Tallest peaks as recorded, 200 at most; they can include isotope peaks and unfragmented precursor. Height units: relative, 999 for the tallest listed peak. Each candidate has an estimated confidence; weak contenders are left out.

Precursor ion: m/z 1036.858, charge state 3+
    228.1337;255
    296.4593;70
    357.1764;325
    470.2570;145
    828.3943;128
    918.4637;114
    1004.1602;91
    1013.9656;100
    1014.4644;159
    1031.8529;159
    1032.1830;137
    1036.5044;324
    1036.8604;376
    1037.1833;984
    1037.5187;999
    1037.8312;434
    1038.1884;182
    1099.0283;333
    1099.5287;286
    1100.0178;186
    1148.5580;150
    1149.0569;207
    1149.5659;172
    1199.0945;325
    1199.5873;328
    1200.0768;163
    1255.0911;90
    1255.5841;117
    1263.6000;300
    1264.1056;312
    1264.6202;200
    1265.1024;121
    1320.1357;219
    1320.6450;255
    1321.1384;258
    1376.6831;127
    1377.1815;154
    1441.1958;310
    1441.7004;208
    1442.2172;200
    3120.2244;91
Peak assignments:
1014.46,y9
828.39,y14++
1013.97,y17++ +NKE
1099.03,y19++ +GL
1148.56,y20++ +V
1199.09,y21++ +T
1263.60,y22++ +E
1320.14,y23++ +L
1376.68,y24++ +L
1441.20,y25++ +E
228.13,b2 +VQ
357.18,b3 +E
470.26,b4 +L
1255.09,y22-NH3++
1099.53,y19++ 13C
1149.06,y20++ 13C
1149.57,y20++ 13C2
1199.59,y21++ 13C
1255.58,y22-NH3++ 13C
1264.11,y22++ 13C
1320.65,y23++ 13C
1321.14,y23++ 13C2
1377.18,y24++ 13C
1441.70,y25++ 13C
Assignment: VQELLETVGLNKEHANRYPHEFSGGQR (90%)
Mods: none; Elemental formula: C135H210N42O43; Intensity explained: 52%; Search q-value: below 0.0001; From protein: Oligopeptide ABC transporter ATP-binding protein (BATR1942_03370, A0ABN3Z9S8); Protein positions: 130-156; Species: Bacillus atrophaeus; Neutral mass: 3107.552 Da; Order taken from the database: V1-Q2, G9-L10, N11-E13, H14-Y18, P19-R27

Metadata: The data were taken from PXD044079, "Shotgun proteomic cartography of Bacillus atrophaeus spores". The sample under study is from Bacillus atrophaeus ATCC 9372. Sample details: strain: ATCC 9372; material: spores; extract: SDS-PAGE single band, trypsin digest. Digest: trypsin. MS used: Q Exactive HF.